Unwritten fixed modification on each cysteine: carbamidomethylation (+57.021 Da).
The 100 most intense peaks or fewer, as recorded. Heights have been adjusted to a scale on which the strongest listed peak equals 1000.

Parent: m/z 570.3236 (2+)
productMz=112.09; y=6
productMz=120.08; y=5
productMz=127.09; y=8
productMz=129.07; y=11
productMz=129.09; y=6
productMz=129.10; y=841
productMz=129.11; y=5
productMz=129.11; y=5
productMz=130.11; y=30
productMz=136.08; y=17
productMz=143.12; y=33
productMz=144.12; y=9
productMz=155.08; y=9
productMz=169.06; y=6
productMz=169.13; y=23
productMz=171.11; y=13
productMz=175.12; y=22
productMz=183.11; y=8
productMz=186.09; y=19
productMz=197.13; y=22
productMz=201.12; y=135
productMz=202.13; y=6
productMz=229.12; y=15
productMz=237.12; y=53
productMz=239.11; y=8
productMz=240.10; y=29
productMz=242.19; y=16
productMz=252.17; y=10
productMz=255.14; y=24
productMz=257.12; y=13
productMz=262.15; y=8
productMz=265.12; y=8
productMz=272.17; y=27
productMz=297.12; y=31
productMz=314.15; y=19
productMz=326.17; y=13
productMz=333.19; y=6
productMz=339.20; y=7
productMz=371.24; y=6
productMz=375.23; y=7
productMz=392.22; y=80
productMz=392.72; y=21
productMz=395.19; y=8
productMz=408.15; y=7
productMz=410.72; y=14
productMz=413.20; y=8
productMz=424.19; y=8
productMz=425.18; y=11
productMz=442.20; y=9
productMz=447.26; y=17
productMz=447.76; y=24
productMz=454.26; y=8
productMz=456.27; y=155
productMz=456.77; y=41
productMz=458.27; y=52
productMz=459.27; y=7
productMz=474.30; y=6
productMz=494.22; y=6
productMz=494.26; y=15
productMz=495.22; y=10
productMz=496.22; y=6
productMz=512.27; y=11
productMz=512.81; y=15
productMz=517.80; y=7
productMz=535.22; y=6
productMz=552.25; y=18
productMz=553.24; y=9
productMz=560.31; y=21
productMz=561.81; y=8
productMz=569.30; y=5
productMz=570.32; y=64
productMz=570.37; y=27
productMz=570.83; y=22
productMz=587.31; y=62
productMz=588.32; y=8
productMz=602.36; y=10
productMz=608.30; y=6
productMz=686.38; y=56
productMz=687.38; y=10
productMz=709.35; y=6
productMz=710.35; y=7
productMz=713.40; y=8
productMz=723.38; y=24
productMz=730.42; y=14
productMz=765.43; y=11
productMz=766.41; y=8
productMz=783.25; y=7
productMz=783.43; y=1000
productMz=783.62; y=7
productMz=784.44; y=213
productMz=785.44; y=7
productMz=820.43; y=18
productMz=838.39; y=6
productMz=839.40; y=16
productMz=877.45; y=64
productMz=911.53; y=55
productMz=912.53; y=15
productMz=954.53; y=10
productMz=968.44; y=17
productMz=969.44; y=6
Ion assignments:
783.43 y7
784.44 y7 13C
456.27 y8²⁺
201.12 a2
392.22 y7²⁺
587.31 y5
686.38 y6
911.53 y8
458.27 y4
456.77 y8²⁺ 13C
272.17 y2
255.14 y2-NH3
447.76 y8-NH3²⁺
169.13 internal PV-CO
197.13 internal PV
175.12 y1
392.72 y7²⁺ 13C
447.26 y8-H2O²⁺
242.19 internal IK
912.53 y8 13C
229.12 b2
512.81 y9²⁺
326.17 internal PVE
765.43 y7-H2O
512.27 internal PVESV
687.38 y6 13C
561.81 p-NH3²⁺
766.41 y7-NH3
413.20 internal PVES
588.32 y5 13C
454.26 b4
785.44 y7 13C2
339.20 b3-H2O
459.27 y4 13C
371.24 y3
202.13 a2 13C
112.09 imm R-NH3
129.11 imm R
Candidate sequences:
  DIKPVESVPR 99%
Elemental formula: C50H86N14O16 | Observed mass: 1138.633 Da

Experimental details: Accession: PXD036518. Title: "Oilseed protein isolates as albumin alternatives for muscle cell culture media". Alkaline extraction (pH 12.5), acid precipitation (pH 4.5), resolubilization at pH 7.2, 3 kDa ultrafiltration; DTT/IAA, S-trap trypsin digestion; nanoLC C18 100-min gradient, Orbitrap Exploris 480 DDA. Conditions of this sample: organism: Brassica napus; material: rapeseed protein isolate; extract: alkaline extraction, acid precipitation, soluble at pH 7.2, ultrafiltration 3 kDa. The protease used was trypsin. Fragment spectra were generated by HCD and measured on Orbitrap Exploris 480.